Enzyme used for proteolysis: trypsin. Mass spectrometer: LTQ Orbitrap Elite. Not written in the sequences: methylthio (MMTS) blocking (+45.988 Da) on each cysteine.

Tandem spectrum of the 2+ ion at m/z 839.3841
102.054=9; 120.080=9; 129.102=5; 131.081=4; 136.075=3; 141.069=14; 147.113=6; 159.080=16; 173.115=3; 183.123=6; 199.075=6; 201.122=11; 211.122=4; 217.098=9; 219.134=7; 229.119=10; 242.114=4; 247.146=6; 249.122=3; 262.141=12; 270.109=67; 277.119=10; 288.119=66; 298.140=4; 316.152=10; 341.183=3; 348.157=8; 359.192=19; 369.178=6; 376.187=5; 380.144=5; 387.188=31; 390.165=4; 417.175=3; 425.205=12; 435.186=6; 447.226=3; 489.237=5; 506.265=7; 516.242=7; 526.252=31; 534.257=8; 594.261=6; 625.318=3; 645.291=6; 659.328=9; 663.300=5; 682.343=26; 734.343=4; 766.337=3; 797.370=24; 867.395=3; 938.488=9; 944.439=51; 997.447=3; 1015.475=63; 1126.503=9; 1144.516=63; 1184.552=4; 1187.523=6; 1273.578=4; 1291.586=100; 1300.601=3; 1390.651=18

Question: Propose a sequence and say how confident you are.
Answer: ASEVFEAFDGVTYDK
How sure: confident

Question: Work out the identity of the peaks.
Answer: 1291.586 is y11 | 270.109 is b3-H2O | 288.119 is b3 | 1015.475 is y9 | 1144.516 is y10 | 944.439 is y8 | 387.188 is b4 | 526.252 is y4 | 682.343 is y6 | 797.370 is y7 | 359.192 is a4 | 1390.651 is y12 | 425.205 is y3 | 262.141 is y2 | 201.122 is int. VT | 316.152 is int. SEV | 229.119 is int. EV | 277.119 is int. FE | 1126.503 is y10-H2O | 102.054 is imm(E) | 120.080 is imm(F) | 348.157 is int. FEA | 534.257 is b5 | 506.265 is a5 | 516.242 is b5-H2O | 147.113 is y1 | 369.178 is b4-H2O | 247.146 is int. VF | 645.291 is b6-H2O | 663.300 is b6 | 376.187 is int. EVF | 380.144 is int. TYD | 129.102 is y1-H2O | 298.140 is int. SEV-H2O | 131.081 is a2 | 734.343 is b7 | 1273.578 is y11-H2O | 447.226 is int. VFEA | 249.122 is int. FE-CO | 136.075 is imm(Y) | 625.318 is y5

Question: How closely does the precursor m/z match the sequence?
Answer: The calculated value is m/z 839.3858, and the resulting error is -2.0 ppm.

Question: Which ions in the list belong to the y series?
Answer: y1, y2, y3, y4, y5, y6, y7, y8, y9, y10, y11 and y12.

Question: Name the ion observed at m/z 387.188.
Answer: That peak, m/z 387.188, is b4: the first 4 residues (ASEV), charge 1+.

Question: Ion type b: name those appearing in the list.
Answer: b3, b4, b5, b6 and b7.